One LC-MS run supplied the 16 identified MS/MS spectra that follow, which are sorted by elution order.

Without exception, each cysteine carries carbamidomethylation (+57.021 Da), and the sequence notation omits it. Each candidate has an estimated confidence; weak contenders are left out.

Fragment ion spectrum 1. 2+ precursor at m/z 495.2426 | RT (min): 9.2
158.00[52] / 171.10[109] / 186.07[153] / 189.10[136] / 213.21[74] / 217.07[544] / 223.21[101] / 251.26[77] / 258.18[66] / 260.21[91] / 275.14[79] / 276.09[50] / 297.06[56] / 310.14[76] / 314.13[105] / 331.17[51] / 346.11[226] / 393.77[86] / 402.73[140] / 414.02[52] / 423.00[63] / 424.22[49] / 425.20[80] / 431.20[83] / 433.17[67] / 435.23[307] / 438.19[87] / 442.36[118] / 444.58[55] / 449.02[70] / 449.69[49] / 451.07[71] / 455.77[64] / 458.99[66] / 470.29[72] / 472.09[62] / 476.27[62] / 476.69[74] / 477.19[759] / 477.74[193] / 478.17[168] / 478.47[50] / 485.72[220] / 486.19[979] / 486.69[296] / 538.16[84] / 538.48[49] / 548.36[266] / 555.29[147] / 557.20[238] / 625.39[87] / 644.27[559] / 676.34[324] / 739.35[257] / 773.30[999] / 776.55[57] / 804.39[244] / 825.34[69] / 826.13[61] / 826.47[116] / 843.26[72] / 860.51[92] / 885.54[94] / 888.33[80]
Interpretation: NAQQLCQK
Confidence: 0.99
Runners-up: -
Taxon: Prymnesium parvum
Precursor neutral mass: 988.471 Da
Peak identities: a2 158.00, b2 186.07, y2-17 258.18, y2 275.14, b3-17 297.06, b3 314.13, y6(2+) 402.73, b4-17 425.20, y3 435.23, y7(2+) 438.19, precursor-18(2+) 486.19, y4 548.36, b5 555.29, y5 676.34, y6 804.39, b7-18 825.34, b7 843.26

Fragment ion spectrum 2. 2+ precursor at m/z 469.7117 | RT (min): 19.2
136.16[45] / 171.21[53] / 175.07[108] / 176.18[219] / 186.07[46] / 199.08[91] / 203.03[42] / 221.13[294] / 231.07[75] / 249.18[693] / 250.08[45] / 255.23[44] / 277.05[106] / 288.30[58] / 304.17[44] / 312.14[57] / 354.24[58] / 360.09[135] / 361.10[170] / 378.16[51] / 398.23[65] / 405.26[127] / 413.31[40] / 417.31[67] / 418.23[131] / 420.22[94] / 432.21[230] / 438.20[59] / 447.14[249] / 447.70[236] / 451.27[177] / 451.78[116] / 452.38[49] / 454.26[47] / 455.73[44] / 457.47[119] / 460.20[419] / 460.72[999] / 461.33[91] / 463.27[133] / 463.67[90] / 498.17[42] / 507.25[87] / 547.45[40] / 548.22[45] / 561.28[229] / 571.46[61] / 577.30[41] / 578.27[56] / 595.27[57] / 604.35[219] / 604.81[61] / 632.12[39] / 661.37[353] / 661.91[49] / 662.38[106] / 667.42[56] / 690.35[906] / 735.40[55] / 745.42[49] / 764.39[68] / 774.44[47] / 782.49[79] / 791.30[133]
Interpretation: FTEEAGER
Confidence: 0.99
Runners-up: -
Taxon: Prymnesium parvum
Precursor neutral mass: 937.409 Da
Peak identities: y1 175.07, a2 221.13, b2-18 231.07, b2 249.18, y2 304.17, b3-18 360.09, y3 361.10, b3 378.16, y4 432.21, precursor-18(2+) 460.72, b4 507.25, y5 561.28, b5 578.27, y6 690.35, b7 764.39, y7 791.30

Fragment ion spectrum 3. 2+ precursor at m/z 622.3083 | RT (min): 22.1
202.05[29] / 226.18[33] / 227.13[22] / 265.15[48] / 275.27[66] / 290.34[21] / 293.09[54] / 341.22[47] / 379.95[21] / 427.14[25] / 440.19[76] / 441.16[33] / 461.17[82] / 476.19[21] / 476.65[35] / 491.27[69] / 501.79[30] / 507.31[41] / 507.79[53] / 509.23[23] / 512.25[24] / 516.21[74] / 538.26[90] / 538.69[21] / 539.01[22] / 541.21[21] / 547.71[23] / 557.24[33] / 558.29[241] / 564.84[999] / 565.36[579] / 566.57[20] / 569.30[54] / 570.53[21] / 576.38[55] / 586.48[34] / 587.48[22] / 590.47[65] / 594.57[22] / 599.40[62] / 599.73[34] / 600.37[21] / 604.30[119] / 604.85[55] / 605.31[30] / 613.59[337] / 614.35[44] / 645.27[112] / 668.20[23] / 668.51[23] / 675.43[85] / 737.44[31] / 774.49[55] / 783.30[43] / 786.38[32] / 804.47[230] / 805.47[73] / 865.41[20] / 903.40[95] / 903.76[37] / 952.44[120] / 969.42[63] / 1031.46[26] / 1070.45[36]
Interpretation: DPQVEVDGEKK
Confidence: 0.99
Runners-up: -
Taxon: Prymnesium parvum
Precursor neutral mass: 1242.602 Da
Peak identities: y2 275.27, b3 341.22, b4 440.19, y4 461.17, y5-18 558.29, y10(2+) 564.84, b5 569.30, y5 576.38, precursor-18(2+) 613.59, b6 668.51, y6 675.43, b7 783.30, y7-18 786.38, y7 804.47, y7 13C 805.47, y8 903.40, b9-17 952.44, b9 969.42

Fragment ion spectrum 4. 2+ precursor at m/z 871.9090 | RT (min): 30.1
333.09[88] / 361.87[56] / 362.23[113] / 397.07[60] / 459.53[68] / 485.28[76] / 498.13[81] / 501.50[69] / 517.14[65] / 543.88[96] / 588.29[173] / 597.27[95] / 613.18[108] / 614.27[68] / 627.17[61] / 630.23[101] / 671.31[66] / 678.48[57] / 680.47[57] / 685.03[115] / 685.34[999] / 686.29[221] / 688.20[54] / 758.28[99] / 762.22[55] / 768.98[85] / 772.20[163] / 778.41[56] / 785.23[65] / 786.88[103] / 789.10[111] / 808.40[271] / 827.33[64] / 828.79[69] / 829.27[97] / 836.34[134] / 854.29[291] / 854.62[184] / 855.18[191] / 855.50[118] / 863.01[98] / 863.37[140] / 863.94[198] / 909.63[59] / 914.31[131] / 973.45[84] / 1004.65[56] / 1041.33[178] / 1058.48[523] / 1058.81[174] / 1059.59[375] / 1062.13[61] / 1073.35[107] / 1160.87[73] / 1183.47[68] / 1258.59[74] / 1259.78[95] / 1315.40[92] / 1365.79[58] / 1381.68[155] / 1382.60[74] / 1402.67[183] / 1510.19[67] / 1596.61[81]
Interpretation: AVVASGGENEGSPPEGASK
Confidence: 0.99
Runners-up: -
Taxon: Prymnesium parvum
Precursor neutral mass: 1741.803 Da
Peak identities: y4 362.23, b6 485.28, y6 588.29, y13(2+) 630.23, b8 671.31, y7 685.34, y7 13C 686.29, y8 772.20, b9 785.23, y17(2+) 786.88, y9 829.27, y18(2+) 836.34, precursor-18(2+) 863.01, b10 914.31, b12-17 1041.33, b12 1058.48, y12-18 1183.47, y13 1258.59, y14 1315.40, b15 1381.68, b15 13C 1382.60, y15 1402.67, b18 1596.61

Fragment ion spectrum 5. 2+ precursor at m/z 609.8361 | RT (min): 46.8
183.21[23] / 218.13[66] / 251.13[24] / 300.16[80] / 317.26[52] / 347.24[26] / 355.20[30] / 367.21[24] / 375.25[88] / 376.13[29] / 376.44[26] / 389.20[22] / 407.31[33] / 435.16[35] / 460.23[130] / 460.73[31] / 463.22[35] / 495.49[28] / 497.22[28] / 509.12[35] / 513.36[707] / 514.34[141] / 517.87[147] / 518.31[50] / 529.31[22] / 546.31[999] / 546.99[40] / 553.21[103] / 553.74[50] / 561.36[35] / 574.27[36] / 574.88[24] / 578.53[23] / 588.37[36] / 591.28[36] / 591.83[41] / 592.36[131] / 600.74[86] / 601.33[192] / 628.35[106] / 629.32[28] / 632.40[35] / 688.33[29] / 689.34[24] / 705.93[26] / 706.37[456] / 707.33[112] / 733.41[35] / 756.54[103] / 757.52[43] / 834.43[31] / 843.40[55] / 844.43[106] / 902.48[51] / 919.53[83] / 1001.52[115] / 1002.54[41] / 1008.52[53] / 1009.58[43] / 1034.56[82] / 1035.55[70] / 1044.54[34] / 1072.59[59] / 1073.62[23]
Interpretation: LPSSTTATLATR
Confidence: 0.90
Runners-up: -
Taxon: Prymnesium parvum
Precursor neutral mass: 1217.658 Da
Peak identities: a2 183.21, y3 347.24, y4 460.23, y11(2+) 553.21, y5 561.36, precursor-18(2+) 600.74, y6 632.40, y7 733.41, y8 834.43, a9 844.43, y10 1008.52, y10 13C 1009.58, b11 1044.54

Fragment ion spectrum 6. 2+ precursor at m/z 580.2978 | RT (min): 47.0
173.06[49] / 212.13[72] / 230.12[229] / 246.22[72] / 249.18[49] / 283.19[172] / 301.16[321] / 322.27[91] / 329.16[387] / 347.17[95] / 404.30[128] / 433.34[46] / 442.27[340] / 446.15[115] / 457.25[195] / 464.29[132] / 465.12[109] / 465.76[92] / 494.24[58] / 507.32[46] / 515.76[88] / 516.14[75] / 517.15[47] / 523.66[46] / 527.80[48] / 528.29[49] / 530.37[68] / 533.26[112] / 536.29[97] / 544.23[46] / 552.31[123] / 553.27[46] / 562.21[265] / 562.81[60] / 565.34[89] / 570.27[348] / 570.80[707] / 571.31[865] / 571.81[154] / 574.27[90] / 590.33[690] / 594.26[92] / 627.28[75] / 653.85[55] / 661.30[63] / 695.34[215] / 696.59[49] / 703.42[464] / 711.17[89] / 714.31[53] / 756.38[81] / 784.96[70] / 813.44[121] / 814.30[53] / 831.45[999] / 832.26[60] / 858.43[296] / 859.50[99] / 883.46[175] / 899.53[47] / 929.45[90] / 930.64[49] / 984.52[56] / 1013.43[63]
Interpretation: DGGVQLGEGTVK
Confidence: 0.99
Runners-up: -
Taxon: Prymnesium parvum
Precursor neutral mass: 1158.581 Da
Peak identities: b2 173.06, b3-18 212.13, b3 230.12, y2 246.22, a4 301.16, b4 329.16, y3 347.17, y4 404.30, b5 457.25, y9(2+) 465.76, y10(2+) 494.24, y5 533.26, b6-18 552.31, b6 570.27, precursor-18(2+) 571.31, y6 590.33, b7 627.28, y7 703.42, b8 756.38, b9 813.44, b9 13C 814.30, y8 831.45, y8 13C 832.26, b11 1013.43

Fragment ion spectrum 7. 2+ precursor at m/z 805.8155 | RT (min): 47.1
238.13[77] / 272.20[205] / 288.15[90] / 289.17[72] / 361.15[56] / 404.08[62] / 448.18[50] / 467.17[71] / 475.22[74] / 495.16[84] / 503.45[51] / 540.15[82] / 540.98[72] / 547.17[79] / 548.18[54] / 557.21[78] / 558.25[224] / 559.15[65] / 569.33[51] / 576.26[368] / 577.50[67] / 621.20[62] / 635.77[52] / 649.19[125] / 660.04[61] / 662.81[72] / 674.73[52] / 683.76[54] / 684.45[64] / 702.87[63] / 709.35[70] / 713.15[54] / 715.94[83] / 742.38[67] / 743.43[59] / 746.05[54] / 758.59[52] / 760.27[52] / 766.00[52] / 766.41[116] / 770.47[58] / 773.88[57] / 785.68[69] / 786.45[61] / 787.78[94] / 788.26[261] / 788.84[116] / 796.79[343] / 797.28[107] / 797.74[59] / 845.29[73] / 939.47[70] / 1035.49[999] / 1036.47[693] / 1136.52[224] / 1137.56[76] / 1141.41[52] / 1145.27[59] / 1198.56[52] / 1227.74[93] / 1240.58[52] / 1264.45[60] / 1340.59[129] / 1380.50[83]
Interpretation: CADGATPGDGTCSWR
Confidence: 0.99
Runners-up: -
Taxon: Prymnesium parvum
Precursor neutral mass: 1609.616 Da
Peak identities: y2 361.15, b4 404.08, y3 448.18, b5 475.22, b6-18 558.25, b6-18 13C 559.15, b6 576.26, y5 709.35, y6 766.41, precursor-18(2+) 796.79, b9 845.29, y9 1035.49, y9 13C 1036.47, y10 1136.52, y10 13C 1137.56

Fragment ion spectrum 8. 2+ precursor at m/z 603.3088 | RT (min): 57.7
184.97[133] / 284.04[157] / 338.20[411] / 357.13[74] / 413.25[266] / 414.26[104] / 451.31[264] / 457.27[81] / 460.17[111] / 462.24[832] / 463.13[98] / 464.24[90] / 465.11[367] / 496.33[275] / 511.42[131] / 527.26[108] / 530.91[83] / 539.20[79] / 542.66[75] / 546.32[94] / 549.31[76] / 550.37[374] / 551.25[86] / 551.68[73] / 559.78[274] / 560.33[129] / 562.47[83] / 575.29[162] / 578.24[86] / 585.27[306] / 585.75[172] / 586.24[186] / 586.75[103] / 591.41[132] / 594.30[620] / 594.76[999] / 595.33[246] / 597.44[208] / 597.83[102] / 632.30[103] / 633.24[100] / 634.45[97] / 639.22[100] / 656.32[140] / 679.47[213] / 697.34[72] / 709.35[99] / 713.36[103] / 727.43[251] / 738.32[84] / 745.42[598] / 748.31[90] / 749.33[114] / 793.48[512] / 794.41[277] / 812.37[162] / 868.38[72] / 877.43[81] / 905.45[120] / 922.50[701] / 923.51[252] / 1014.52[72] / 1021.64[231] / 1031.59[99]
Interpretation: SPVENEVLYR
Confidence: 0.99
Runners-up: -
Taxon: Prymnesium parvum
Precursor neutral mass: 1204.603 Da
Peak identities: y2 338.20, b4 413.25, b4 13C 414.26, y3 451.31, y7(2+) 462.24, y8(2+) 511.42, b5 527.26, y4 550.37, y4 13C 551.25, precursor-18(2+) 594.76, b6-17 639.22, b6 656.32, y5 679.47, a7 727.43, b7-17 738.32, y6 793.48, y6 13C 794.41, b8 868.38, y7-17 905.45, y7 922.50, y7 13C 923.51, b9-17 1014.52, y8 1021.64, b9 1031.59

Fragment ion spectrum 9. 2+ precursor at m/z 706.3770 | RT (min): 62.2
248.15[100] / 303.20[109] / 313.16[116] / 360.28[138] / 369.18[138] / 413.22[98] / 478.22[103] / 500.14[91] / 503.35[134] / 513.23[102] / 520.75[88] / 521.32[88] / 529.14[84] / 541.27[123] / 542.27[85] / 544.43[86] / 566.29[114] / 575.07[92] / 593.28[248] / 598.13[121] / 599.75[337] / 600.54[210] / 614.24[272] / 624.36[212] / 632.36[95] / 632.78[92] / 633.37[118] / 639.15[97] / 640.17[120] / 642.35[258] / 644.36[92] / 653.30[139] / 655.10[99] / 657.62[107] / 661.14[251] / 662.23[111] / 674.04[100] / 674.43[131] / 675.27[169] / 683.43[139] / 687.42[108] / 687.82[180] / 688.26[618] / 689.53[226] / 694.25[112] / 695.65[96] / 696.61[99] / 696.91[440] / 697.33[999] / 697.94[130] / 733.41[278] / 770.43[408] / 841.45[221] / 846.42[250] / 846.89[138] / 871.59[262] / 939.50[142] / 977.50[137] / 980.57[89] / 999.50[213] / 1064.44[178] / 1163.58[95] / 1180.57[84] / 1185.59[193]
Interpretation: LIGEQTPEALQGR
Confidence: 0.99
Runners-up: -
Taxon: Prymnesium parvum
Precursor neutral mass: 1410.739 Da
Peak identities: y3 360.28, b4 413.22, a5 513.23, b5 541.27, y5 544.43, y11(2+) 593.28, b6-18 624.36, b6 642.35, precursor-18(2+) 697.33, y7 770.43, y8 871.59, b9 939.50, y9 999.50, b11-17 1163.58, b11 1180.57, y11 1185.59

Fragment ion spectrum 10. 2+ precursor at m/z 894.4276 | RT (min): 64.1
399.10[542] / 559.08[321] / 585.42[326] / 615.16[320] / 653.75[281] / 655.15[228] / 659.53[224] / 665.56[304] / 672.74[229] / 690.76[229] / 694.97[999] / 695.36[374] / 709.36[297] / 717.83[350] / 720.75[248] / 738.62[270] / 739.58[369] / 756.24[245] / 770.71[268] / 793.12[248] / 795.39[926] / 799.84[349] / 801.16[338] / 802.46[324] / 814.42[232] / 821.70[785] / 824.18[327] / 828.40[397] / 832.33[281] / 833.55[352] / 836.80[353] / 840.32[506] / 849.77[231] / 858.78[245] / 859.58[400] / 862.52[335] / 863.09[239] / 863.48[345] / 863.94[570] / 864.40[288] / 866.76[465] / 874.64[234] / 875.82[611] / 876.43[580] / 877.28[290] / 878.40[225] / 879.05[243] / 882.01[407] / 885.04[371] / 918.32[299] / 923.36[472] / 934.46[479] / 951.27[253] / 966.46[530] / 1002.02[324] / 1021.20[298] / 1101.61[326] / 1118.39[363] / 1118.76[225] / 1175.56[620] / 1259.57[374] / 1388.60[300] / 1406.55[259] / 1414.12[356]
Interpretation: VVLEGDGPSAACEQISR
Confidence: 0.99
Runners-up: -
Taxon: Prymnesium parvum
Precursor neutral mass: 1786.841 Da
Peak identities: y15(2+) 795.39, y7 863.48, y8 934.46, y10 1118.39, y11 1175.56

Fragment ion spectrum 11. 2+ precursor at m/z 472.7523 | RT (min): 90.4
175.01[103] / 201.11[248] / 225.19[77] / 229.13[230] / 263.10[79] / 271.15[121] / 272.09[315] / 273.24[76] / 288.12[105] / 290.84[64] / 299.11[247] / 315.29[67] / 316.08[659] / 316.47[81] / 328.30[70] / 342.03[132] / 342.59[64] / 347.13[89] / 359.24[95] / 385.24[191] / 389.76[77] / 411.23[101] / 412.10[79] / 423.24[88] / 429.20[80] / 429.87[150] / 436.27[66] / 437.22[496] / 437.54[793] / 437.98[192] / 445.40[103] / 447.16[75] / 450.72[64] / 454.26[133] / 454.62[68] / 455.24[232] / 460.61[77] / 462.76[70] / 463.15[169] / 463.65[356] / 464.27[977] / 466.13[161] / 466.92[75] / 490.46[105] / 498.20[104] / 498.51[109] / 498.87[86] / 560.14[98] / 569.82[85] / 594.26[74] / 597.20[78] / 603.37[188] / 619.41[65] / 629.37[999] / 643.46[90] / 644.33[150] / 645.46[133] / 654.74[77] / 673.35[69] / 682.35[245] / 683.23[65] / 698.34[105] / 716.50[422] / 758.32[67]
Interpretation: WEMLLPR
Confidence: 0.98
Runners-up: -
Taxon: Prymnesium parvum
Precursor neutral mass: 943.490 Da
Peak identities: y1 175.01, y2 272.09, a2 288.12, y5(2+) 315.29, b2 316.08, y3 385.24, b3-18 429.20, b3 447.16, precursor-18(2+) 463.65, y4 498.20, b4 560.14, y5 629.37, b5 673.35, y6 758.32

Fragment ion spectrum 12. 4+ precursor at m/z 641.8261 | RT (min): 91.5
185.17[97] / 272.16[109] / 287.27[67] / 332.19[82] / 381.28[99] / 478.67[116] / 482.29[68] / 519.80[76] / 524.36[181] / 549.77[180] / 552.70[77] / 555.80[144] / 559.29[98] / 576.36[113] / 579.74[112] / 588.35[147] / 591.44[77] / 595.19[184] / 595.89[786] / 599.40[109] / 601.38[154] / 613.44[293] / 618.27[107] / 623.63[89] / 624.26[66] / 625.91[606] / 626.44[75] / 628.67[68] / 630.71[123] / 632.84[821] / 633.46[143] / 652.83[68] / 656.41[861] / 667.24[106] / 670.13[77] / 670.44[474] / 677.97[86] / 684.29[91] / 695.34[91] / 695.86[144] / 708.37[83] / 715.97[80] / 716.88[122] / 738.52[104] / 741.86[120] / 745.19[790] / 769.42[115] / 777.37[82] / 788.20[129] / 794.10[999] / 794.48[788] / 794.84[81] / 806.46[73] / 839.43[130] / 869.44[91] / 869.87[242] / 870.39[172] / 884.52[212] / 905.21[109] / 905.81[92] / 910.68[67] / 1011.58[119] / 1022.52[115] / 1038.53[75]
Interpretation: ALFSDM[+15.9949]GSHGLQEGAPLVHPLFPK
Confidence: 0.99
Runners-up: -
Taxon: Prymnesium parvum
Precursor neutral mass: 2563.275 Da
Peak identities: b2 185.17, b3 332.19, y9(2+) 524.36, y11(2+) 588.35, y5 601.38, b12(2+) 630.71, y12(2+) 652.83, y19(3+) 677.97, b13(2+) 695.34, y13(2+) 716.88, y6 738.52, y21(3+) 745.19, y22(3+) 794.10, y16(2+) 870.39

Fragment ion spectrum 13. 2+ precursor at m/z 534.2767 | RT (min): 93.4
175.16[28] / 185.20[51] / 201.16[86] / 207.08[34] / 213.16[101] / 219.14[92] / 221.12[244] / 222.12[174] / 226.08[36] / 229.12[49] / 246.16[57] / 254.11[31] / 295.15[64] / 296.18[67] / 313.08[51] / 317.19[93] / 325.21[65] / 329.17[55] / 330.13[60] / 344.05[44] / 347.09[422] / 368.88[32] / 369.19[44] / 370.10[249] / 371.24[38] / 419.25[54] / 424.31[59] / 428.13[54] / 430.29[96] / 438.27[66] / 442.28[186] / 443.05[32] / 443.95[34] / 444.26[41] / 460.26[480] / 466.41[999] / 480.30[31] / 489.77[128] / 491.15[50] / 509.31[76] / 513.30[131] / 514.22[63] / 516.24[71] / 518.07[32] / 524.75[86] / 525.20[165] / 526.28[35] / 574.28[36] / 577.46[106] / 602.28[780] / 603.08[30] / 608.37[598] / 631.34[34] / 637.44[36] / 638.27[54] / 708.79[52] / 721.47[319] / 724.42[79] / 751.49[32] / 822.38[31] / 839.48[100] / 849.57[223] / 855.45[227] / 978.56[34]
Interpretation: LDDFFLAAR
Confidence: 0.90
Runners-up: -
Taxon: Prymnesium parvum
Precursor neutral mass: 1066.539 Da
Peak identities: y1 175.16, a2 201.16, y2 246.16, y3 317.19, y4 430.29, b4 491.15, precursor-18(2+) 525.20, y5 577.46, b5 638.27, y6 724.42, b6 751.49, y7 839.48

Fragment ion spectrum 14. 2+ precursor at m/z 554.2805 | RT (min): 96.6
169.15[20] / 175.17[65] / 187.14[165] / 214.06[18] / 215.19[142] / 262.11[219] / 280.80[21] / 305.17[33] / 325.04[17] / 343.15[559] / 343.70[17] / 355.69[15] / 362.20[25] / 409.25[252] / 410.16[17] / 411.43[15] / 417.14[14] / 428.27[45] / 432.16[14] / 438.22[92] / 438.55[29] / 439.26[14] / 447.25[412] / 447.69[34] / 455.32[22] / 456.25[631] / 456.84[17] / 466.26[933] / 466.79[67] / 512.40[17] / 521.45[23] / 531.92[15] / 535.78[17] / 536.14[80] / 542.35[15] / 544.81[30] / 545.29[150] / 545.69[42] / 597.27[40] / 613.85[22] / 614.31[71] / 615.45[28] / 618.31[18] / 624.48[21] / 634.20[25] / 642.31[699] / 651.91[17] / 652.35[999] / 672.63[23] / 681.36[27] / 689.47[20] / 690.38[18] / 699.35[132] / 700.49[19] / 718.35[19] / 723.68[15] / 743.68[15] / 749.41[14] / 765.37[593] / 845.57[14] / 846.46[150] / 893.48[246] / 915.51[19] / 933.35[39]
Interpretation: DVQLWGFSR
Confidence: 0.99
Runners-up: -
Taxon: Prymnesium parvum
Precursor neutral mass: 1106.546 Da
Peak identities: y1 175.17, a2 187.14, b2 215.19, y2 262.11, b3 343.15, y3 409.25, y3 13C 410.16, a4 428.27, b4-18 438.22, y7(2+) 447.25, b4 456.25, y4 466.26, precursor-18(2+) 545.29, a5 614.31, b5 642.31, y5 652.35, b6-18 681.36, b6 699.35, b6 13C 700.49, y6 765.37, b7 846.46, y7 893.48, b8 933.35

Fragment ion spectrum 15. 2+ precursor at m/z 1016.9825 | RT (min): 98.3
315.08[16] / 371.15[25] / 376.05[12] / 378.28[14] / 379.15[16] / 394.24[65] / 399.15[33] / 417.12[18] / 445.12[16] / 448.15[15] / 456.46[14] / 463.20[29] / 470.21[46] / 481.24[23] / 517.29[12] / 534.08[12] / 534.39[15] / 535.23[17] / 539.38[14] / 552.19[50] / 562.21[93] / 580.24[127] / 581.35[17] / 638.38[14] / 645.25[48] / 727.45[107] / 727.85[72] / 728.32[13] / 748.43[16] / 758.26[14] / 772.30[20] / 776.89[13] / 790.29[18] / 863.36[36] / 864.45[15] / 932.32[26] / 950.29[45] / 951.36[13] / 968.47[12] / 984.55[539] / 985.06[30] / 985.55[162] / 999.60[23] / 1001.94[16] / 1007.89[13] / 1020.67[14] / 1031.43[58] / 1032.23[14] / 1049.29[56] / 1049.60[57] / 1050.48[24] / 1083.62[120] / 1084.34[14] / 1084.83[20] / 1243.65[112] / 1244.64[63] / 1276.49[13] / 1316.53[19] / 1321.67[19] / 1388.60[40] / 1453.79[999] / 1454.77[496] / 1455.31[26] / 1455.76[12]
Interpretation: YDDSVPLCVPEINADVAR
Confidence: 0.90
Runners-up: -
Taxon: Prymnesium parvum
Precursor neutral mass: 2031.950 Da
Peak identities: b3 394.24, b4-18 463.20, b4 481.24, a5 552.19, b5-18 562.21, b5 580.24, b5 13C 581.35, y6 645.25, y13(2+) 727.45, b7-18 772.30, b8-18 932.32, b8 950.29, b8 13C 951.36, y9 984.55, b9-18 1031.43, b9-18 13C 1032.23, b9 1049.60, b9 13C 1050.48, y10 1083.62, y11 1243.65, y11 13C 1244.64, b12 1388.60, y13 1453.79, y13 13C 1454.77

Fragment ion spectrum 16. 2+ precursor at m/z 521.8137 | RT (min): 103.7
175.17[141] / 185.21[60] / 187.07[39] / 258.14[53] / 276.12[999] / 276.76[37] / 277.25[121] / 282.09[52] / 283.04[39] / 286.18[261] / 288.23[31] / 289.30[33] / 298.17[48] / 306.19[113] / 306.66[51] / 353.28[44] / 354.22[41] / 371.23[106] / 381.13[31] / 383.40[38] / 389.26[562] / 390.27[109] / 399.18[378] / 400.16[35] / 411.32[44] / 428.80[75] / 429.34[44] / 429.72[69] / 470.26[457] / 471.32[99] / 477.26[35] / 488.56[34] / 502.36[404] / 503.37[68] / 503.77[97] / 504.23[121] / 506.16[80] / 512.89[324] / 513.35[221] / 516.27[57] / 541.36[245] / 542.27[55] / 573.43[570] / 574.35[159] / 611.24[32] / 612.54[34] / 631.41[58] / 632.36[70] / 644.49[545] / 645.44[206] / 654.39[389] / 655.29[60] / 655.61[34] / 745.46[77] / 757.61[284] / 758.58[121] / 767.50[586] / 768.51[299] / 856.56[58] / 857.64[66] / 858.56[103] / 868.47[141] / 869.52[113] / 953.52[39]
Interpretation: ADVLAALLTR
Confidence: 0.99
Runners-up: -
Taxon: Prymnesium parvum
Precursor neutral mass: 1041.613 Da
Peak identities: y1 175.17, b2 187.07, y2 276.12, b3 286.18, a4 or y3-18 371.23, y3 389.26, y3 13C 390.27, b4 399.18, b4 13C 400.16, y8(2+) 428.80, b5 470.26, b5 13C 471.32, y4 502.36, y4 13C 503.37, precursor-18(2+) 512.89, b6 541.36, b6 13C 542.27, y5 573.43, y5 13C 574.35, y6 644.49, y6 13C 645.44, b7 654.39, b7 13C 655.29, y7 757.61, y7 13C 758.58, b8 767.50, b8 13C 768.51, y8 856.56, b9 868.47, y9-18 953.52

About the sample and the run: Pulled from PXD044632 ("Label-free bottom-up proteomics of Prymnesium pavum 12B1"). The sample material stems from Prymnesium parvum. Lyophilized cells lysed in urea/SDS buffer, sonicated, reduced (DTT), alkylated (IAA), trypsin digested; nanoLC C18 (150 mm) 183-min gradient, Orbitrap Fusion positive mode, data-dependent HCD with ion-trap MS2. The sample: strain: 12B1; material: lyophilized cell pellet; extract: tryptic peptides (urea/SDS lysate). Enzyme used for proteolysis: trypsin. Setup: Orbitrap Fusion, CID. Expect fragment mass errors of up to 0.5 m/z.